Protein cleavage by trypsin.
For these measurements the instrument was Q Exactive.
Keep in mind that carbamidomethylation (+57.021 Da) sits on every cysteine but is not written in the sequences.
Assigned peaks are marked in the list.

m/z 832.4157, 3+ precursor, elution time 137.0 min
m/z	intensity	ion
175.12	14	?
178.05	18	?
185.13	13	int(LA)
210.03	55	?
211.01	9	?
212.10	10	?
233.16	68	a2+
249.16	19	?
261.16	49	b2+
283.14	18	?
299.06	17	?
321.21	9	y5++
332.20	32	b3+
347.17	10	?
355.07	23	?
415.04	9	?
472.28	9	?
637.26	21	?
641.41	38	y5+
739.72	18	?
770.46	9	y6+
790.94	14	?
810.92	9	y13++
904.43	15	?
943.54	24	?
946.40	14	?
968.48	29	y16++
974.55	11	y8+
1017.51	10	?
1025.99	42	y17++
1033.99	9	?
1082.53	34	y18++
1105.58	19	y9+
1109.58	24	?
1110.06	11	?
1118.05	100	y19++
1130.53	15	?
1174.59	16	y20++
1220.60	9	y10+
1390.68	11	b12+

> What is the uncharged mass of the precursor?
Evaluating 3 × (m/z − 1.00728) gives 2494.225 Da.

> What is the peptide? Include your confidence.
FLALDEADRMLDMGFEPQIRK (99%)